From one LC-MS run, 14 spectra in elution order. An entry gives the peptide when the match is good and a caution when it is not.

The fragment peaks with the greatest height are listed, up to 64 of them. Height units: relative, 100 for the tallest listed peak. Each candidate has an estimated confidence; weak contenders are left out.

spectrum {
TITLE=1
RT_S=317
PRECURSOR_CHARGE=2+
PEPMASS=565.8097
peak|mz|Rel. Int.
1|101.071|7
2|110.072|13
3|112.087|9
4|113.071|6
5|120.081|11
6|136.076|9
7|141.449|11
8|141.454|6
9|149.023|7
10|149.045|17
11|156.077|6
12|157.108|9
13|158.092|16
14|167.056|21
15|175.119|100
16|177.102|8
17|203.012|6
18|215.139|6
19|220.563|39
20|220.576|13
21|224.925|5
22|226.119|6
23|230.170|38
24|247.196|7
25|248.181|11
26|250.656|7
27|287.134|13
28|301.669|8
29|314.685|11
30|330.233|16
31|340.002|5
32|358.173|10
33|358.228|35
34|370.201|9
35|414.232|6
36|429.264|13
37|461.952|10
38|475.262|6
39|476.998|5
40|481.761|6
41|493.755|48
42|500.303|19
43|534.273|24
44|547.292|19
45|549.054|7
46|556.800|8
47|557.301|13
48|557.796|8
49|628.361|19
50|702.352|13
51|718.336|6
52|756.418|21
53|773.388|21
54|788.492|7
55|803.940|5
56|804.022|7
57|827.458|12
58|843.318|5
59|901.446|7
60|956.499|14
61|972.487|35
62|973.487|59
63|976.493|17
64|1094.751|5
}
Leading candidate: (+229.16)-QAAQQAER
ID confidence: very likely, 95%
Mods: a TMT 6/10/11-plex tag on the N-terminus
Theoretical neutral mass: 1129.6043 Da
Peak labels:
ion	m/z
y_1	175.119
y_6	702.352
y_7	773.388
b_1	358.228
b_2	429.264
b_3	500.303
b_4	628.361
b_5	756.418
b_6	827.458
b_7	956.499
y_1-H2O	157.108
y_1-NH3	158.092
y_2-NH3	287.134
y_3-NH3	358.173
a_1	330.233
p-H2O 2+	556.800
immonium Q	101.071
immonium R-NH3	112.087
whole tag	230.170

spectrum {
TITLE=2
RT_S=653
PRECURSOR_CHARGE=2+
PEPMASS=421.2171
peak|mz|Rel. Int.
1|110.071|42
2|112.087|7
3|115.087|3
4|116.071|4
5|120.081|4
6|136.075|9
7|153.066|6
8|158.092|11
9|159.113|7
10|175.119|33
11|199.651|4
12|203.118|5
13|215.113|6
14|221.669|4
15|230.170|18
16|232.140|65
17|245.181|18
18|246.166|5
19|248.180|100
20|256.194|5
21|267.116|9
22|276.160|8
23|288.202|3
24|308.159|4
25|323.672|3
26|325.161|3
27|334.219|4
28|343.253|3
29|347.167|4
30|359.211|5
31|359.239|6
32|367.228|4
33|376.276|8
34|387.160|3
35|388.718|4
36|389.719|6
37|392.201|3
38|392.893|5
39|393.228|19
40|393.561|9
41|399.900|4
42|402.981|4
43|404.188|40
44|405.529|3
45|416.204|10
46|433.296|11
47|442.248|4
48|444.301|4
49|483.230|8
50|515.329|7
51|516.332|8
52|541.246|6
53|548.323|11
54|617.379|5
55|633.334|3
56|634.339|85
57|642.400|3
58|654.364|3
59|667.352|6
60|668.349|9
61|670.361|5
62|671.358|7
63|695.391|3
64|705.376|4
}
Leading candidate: not identified

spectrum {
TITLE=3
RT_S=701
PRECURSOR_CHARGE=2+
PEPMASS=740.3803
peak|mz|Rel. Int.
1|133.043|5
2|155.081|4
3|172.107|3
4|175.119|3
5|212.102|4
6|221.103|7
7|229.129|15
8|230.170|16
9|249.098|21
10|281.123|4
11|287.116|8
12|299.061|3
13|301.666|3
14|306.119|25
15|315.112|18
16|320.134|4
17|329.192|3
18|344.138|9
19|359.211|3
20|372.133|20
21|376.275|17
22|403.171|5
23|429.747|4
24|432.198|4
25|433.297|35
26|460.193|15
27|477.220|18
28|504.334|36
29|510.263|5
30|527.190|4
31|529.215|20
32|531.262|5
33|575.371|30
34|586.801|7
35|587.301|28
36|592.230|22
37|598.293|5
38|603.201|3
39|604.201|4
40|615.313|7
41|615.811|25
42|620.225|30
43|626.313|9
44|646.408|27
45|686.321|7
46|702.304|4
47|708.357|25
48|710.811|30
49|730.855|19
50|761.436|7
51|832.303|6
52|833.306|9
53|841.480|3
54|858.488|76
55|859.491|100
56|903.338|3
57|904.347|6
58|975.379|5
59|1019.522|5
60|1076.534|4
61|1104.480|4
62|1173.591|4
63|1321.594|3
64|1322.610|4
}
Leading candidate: no confident match

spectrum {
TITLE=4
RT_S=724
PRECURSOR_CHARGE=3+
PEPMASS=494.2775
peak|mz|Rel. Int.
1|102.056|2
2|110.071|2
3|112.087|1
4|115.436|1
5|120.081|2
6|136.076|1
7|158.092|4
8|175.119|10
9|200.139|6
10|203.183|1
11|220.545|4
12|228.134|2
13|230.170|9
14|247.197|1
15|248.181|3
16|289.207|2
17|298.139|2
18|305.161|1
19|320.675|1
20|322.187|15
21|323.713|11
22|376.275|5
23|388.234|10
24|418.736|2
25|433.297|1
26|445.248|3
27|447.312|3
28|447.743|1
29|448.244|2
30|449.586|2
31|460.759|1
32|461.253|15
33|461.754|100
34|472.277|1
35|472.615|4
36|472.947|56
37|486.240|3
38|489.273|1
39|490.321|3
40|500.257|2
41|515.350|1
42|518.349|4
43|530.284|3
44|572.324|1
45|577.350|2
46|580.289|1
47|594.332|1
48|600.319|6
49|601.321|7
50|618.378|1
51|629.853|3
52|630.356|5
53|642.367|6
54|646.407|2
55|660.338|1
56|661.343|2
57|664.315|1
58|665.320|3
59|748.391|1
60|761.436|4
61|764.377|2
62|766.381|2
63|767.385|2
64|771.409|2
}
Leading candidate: unassigned

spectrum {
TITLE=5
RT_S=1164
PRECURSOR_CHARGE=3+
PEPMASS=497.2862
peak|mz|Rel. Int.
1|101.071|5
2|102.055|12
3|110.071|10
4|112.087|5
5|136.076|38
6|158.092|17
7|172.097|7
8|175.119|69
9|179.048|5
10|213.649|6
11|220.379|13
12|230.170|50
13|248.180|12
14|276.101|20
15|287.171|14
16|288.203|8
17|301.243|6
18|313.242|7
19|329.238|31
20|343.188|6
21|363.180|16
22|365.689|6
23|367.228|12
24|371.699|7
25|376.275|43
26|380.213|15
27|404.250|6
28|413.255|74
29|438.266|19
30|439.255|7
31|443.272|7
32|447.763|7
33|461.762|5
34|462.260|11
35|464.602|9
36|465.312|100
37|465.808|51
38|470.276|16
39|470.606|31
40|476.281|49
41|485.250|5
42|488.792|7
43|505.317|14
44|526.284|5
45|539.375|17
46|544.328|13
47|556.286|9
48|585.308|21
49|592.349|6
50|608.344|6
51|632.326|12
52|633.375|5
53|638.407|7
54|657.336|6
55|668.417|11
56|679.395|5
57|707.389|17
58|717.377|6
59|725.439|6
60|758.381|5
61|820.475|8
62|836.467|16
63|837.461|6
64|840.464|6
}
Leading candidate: unidentified

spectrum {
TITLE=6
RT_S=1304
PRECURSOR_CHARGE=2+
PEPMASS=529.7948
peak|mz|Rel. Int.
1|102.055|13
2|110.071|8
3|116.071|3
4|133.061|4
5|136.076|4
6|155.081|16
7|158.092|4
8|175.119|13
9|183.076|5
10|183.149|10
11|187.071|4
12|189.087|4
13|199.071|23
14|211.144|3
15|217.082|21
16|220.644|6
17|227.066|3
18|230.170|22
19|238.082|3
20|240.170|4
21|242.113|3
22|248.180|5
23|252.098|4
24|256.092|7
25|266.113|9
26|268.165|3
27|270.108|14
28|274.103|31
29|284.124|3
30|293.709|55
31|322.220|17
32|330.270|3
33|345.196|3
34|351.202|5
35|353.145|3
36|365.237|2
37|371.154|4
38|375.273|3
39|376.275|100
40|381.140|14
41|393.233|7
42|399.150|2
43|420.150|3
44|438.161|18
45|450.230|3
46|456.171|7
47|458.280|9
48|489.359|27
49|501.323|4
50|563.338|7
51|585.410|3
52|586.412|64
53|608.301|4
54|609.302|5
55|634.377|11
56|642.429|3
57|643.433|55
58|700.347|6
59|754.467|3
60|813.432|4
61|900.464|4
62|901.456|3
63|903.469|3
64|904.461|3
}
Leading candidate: (+229.16)-YSGYLAR
ID confidence: likely, 65%
Peak labels:
ion	m/z
y_1	175.119
b_1	393.233
b_4	700.347
b_5	813.432
y_1-NH3	158.092
a_1	365.237
immonium Y	136.076
whole tag	230.170
Probable co-eluting peptide: (+229.16)-YIGAVDQGTTSSR, charge 3, m/z 528.61; its peaks: y_4 450.230, b_3 563.338, y_6 608.301, b_4 634.377

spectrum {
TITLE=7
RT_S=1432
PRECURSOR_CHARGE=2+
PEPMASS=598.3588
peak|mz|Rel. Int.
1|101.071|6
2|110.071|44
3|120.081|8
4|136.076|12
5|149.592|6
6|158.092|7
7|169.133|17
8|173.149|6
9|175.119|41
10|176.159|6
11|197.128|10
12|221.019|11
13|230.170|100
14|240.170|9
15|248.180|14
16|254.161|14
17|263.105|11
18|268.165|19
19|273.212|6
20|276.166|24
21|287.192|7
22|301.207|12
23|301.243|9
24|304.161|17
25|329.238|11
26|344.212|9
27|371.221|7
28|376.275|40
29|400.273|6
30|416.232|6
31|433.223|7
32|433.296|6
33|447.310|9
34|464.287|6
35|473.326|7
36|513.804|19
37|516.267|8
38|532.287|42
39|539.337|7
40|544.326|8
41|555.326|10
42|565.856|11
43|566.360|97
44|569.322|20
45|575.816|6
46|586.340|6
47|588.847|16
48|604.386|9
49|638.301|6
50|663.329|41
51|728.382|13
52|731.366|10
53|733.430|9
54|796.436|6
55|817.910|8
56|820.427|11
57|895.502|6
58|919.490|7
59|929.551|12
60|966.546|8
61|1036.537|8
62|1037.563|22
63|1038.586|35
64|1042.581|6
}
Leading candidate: (+229.16)-GLGEAYK(+229.16)
ID confidence: toss-up, 55%
Peak labels:
ion	m/z
y_1	376.275
y_2	539.337
y_5	796.436
b_1	287.192
b_2	400.273
b_4	586.340
b_6	820.427
immonium Y	136.076
whole tag	230.170

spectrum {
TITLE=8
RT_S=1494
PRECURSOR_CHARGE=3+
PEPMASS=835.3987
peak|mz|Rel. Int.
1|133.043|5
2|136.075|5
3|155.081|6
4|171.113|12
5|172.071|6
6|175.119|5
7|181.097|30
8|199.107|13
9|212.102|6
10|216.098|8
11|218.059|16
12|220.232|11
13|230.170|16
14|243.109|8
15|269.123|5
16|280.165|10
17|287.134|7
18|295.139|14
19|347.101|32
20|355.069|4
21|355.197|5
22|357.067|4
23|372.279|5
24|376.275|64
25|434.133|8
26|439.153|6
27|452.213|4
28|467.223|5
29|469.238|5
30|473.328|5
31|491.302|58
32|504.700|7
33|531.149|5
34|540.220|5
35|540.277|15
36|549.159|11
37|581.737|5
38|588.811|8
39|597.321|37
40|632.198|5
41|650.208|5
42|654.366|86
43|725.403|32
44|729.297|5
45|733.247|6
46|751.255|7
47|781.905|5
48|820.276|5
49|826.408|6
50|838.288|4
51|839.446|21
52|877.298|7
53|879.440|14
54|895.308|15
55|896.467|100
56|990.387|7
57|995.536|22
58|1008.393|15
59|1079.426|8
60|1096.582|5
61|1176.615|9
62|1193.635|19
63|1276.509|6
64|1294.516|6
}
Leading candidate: no confident match

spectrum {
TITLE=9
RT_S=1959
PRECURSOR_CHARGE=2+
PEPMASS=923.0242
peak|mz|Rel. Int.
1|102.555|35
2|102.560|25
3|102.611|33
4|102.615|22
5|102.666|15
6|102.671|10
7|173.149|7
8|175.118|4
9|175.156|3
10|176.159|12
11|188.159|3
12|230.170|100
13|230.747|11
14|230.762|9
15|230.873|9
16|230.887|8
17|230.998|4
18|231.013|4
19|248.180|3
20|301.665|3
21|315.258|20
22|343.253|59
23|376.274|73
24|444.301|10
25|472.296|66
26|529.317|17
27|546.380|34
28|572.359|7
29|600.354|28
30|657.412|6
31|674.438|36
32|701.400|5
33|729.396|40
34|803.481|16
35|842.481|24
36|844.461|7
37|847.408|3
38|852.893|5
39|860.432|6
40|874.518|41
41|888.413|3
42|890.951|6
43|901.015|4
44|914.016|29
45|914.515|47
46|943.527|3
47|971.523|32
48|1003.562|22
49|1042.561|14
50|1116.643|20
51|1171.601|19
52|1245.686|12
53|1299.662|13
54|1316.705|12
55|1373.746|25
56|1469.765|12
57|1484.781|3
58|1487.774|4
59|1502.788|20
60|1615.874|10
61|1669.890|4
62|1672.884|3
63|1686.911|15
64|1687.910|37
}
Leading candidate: unknown

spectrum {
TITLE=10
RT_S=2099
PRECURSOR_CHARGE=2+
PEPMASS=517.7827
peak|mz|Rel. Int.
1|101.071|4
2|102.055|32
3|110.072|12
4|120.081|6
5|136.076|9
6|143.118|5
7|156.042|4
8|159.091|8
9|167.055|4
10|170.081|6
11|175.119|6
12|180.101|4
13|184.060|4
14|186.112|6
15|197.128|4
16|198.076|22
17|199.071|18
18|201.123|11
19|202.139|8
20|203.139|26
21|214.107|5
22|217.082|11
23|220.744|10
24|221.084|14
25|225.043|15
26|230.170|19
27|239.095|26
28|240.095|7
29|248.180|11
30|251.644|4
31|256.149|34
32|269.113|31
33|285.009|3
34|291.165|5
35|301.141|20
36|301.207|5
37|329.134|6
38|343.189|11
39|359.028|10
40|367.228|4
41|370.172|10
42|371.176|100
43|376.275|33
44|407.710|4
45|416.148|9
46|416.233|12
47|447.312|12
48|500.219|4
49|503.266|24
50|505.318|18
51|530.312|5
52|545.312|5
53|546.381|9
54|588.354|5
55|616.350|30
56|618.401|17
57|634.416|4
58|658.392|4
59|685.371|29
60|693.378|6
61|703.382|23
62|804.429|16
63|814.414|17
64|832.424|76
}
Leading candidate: (+229.16)-ADSLSELA
ID confidence: likely, 80%
Peak labels:
ion	m/z
y_2	203.139
b_1	301.207
b_2	416.233
b_3	503.266
b_4	616.350
b_5	703.382
b_6	832.424
b_5-H2O	685.371
b_6-H2O	814.414
a_4	588.354
a_6	804.429
immonium E	102.055
whole tag	230.170

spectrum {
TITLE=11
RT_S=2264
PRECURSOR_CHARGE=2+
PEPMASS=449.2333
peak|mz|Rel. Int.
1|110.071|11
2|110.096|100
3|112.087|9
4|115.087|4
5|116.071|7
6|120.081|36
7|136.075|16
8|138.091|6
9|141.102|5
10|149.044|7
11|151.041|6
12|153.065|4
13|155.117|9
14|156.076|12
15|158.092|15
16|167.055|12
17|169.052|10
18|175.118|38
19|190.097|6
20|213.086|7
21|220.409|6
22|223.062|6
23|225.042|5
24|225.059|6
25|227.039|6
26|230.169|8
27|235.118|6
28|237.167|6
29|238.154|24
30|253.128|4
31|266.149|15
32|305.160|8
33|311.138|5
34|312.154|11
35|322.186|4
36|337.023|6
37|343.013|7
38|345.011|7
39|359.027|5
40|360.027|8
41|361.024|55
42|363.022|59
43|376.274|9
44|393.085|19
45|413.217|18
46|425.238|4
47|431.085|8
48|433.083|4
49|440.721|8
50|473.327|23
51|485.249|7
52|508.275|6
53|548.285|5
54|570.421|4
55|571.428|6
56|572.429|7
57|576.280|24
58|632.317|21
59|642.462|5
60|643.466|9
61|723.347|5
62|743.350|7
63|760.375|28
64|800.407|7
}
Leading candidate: no peptide assigned

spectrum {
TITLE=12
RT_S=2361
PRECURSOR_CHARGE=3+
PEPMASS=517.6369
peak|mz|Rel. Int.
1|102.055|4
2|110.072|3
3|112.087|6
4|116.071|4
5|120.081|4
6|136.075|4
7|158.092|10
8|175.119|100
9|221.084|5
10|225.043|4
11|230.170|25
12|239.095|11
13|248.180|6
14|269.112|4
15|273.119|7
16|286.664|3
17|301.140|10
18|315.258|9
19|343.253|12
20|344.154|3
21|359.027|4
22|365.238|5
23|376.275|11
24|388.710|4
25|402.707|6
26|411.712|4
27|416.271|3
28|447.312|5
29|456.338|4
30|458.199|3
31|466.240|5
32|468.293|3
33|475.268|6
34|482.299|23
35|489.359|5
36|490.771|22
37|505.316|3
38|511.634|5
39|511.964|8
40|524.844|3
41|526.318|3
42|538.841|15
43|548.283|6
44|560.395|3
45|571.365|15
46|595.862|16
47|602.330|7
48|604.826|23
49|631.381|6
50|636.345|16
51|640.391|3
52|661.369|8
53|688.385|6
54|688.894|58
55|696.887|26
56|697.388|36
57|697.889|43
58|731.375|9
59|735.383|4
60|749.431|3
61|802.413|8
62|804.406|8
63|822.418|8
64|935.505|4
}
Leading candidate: unidentified
Part of the spectrum fits: (+229.16)-GSLDEALGLYQR, charge 3, m/z 517.62; its peaks: y_1 175.119, y_3 466.240, b_4 602.330, y_5 636.345, b_5 731.375, y_6 749.431, b_6 802.413

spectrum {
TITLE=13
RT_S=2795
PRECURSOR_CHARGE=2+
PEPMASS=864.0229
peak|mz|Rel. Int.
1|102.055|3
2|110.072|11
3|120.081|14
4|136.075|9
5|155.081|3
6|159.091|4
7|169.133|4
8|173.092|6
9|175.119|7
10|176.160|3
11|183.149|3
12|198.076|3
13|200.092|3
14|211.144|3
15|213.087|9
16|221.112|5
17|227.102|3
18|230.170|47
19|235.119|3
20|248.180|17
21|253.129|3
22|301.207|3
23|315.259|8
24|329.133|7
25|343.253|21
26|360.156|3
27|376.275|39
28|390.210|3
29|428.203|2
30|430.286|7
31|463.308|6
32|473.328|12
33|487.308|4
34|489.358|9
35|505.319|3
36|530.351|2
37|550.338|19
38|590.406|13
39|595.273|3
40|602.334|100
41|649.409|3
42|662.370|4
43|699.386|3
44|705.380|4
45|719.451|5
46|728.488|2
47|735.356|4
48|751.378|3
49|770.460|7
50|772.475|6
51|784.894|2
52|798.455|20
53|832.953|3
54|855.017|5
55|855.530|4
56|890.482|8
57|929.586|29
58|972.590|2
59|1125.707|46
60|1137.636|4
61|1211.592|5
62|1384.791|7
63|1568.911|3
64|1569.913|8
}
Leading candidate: unidentified

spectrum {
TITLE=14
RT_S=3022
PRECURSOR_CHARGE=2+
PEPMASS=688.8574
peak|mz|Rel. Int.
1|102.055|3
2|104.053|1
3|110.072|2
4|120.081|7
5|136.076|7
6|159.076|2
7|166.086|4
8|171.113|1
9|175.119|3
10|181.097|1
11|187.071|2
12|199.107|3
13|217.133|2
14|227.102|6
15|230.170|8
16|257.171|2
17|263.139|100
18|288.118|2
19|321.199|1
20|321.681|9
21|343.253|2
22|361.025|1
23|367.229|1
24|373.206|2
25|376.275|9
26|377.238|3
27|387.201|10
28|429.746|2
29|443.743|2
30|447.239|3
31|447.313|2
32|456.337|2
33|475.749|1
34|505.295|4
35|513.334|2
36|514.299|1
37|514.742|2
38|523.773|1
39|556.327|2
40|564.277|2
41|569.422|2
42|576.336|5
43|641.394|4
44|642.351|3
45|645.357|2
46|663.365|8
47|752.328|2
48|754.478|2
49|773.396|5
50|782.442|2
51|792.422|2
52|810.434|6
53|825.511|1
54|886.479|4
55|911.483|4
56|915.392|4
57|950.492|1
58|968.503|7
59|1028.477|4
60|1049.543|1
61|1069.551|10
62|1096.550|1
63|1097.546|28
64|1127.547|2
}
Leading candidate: no peptide assigned

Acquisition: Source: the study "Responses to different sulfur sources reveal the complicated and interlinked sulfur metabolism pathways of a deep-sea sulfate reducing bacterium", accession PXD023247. The specimen is from Oceanidesulfovibrio marinus. Sample conditions: run type: fraction series; strain: CS1; material: cells. Peptides were generated by digestion with trypsin. Fragmentation by HCD; spectra measured on Q Exactive Plus.